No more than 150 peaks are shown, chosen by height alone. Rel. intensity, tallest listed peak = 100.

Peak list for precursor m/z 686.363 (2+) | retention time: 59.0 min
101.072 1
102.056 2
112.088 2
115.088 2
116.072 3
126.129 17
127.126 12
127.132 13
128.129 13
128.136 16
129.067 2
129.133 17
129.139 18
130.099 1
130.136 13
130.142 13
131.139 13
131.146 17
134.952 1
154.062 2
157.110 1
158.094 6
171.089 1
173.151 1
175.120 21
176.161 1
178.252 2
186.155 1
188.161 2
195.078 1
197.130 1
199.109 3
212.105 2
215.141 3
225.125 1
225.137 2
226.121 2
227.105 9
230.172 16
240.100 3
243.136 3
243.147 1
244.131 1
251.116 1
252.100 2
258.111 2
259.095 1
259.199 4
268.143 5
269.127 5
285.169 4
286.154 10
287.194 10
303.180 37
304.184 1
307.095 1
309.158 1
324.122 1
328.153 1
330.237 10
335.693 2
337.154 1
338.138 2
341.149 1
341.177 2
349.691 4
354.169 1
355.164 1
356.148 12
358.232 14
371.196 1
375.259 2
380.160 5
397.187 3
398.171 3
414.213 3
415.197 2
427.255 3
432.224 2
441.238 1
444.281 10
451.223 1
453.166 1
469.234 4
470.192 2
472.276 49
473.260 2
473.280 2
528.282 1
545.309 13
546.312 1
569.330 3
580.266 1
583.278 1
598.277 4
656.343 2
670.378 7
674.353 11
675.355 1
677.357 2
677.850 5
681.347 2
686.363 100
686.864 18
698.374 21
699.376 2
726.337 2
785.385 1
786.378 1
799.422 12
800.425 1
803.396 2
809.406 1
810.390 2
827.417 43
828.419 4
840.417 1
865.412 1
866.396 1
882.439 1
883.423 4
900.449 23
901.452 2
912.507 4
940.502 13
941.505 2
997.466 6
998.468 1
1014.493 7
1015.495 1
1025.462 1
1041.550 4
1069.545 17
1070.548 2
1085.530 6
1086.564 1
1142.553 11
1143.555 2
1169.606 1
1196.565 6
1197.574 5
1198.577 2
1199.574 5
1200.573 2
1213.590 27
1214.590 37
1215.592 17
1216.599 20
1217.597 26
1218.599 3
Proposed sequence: (+229.16)-GANPEELEQR
ID confidence: 0.99
Elemental formula: C54[13C]4H95N16[15N]O21; Calculated mass: 1370.6993 Da; Matched intensity: 76%; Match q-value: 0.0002; Species: Desulfitobacterium hafniense; Precursor neutral mass: 1370.711 Da
Marked peaks:
175.120,y1 +R
303.180,y2 +Q
432.224,y3 +E
545.309,y4 +L
674.353,y5 +E
803.396,y6 +E
900.449,y7 +P
1014.493,y8 +N
1085.530,y9 +A
287.194,b1 +(+229.16)-G
358.232,b2 +A
472.276,b3 +N
569.330,b4 +P
698.374,b5 +E
827.417,b6 +E
940.502,b7 +L
1069.545,b8 +E
157.110,y1-H2O
158.094,y1-NH3
285.169,y2-H2O
286.154,y2-NH3
414.213,y3-H2O
415.197,y3-NH3
528.282,y4-NH3
656.343,y5-H2O
785.385,y6-H2O
882.439,y7-H2O
883.423,y7-NH3
997.466,y8-NH3
681.347,b5-NH3
809.406,b6-H2O
810.390,b6-NH3
259.199,a1
330.237,a2
444.281,a3
670.378,a5
799.422,a6
912.507,a7
1041.550,a8
677.357,precursor-H2O++
677.850,precursor-NH3++
686.363,precursor++
199.109,int. PE-CO
212.105,int. NP
215.141,int. EL-CO
225.125,int. EL-H2O
227.105,int. PE
240.100,int. EQ-H2O
243.136,int. EL
258.111,int. EQ
259.095,int. EE
338.138,int. PEE-H2O
341.149,int. NPE
356.148,int. PEE
371.196,int. LEQ
469.234,int. PEEL
470.192,int. NPEE
598.277,int. PEELE
726.337,int. PEELEQ
101.072,imm(Q)
102.056,imm(E)
112.088,imm(R-NH3)
230.172,tag ion
126.129,reporter
127.126,reporter
127.132,reporter
128.129,reporter
128.136,reporter
129.133,reporter
129.139,reporter
130.136,reporter
130.142,reporter
131.139,reporter
131.146,reporter
304.184,y2 13C
473.280,b3 13C
546.312,y4 13C
675.355,y5 13C
686.864,precursor++ 13C
699.376,b5 13C
800.425,a6 13C
828.419,b6 13C
901.452,y7 13C
941.505,b7 13C
998.468,y8-NH3 13C
1015.495,y8 13C
1070.548,b8 13C

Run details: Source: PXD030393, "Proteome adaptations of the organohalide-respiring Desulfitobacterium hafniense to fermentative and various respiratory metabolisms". The sample was prepared from Desulfitobacterium hafniense DCB-2. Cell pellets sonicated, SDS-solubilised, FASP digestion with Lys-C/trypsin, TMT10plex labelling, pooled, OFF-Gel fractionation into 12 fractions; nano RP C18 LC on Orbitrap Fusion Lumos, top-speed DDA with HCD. Sample conditions: strain: DCB-2; material: cells; extract: OFF-Gel peptide fraction; fraction: 01. The protease used was trypsin. Instrument: Orbitrap Fusion Lumos; fragmentation: HCD.